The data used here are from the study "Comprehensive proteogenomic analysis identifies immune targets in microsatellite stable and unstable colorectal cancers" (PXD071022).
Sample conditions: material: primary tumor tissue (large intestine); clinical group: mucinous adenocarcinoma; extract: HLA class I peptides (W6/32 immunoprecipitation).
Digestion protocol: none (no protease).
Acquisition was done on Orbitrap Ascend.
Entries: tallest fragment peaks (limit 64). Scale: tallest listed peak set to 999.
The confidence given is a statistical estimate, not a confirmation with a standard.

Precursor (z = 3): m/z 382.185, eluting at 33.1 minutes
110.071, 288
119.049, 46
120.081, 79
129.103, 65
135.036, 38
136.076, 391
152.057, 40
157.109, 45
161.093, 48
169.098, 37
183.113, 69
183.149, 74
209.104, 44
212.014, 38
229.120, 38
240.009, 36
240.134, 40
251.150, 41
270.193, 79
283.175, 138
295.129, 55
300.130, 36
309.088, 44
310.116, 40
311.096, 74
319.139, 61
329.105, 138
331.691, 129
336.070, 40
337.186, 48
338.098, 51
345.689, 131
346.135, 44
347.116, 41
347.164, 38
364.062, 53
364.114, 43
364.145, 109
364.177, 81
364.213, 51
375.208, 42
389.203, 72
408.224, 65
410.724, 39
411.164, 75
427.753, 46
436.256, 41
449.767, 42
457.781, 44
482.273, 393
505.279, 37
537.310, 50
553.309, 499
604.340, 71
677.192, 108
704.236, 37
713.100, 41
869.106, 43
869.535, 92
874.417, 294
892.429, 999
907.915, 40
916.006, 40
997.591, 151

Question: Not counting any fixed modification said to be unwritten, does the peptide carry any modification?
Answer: No modification to report.

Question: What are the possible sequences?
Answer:
1. RLPDAHSDYA (near certain)

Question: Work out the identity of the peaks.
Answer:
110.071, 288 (imm(H))
119.049, 46 (?)
120.081, 79 (?)
129.103, 65 (?)
135.036, 38 (?)
136.076, 391 (imm(Y))
152.057, 40 (?)
157.109, 45 (?)
161.093, 48 (?)
169.098, 37 (?)
183.113, 69 (?)
183.149, 74 (?)
209.104, 44 (internal AH)
212.014, 38 (?)
229.120, 38 (?)
240.009, 36 (?)
240.134, 40 (?)
251.150, 41 (?)
270.193, 79 (b(2))
283.175, 138 (?)
295.129, 55 (?)
300.130, 36 (?)
309.088, 44 (?)
310.116, 40 (?)
311.096, 74 (?)
319.139, 61 (?)
329.105, 138 (?)
331.691, 129 (?)
336.070, 40 (?)
337.186, 48 (?)
338.098, 51 (?)
345.689, 131 (b(6)++)
346.135, 44 (?)
347.116, 41 (?)
347.164, 38 (?)
364.062, 53 (?)
364.114, 43 (?)
364.145, 109 (?)
364.177, 81 (?)
364.213, 51 (?)
375.208, 42 (?)
389.203, 72 (b(7)++)
408.224, 65 (?)
410.724, 39 (?)
411.164, 75 (internal DAHS)
427.753, 46 (?)
436.256, 41 (?)
449.767, 42 (?)
457.781, 44 (?)
482.273, 393 (b(4))
505.279, 37 (?)
537.310, 50 (?)
553.309, 499 (b(5))
604.340, 71 (?)
677.192, 108 (?)
704.236, 37 (?)
713.100, 41 (?)
869.106, 43 (?)
869.535, 92 (?)
874.417, 294 (b(8)-H2O)
892.429, 999 (b(8))
907.915, 40 (?)
916.006, 40 (?)
997.591, 151 (?)

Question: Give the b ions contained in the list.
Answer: b2, b4, b5, b6, b7 and b8.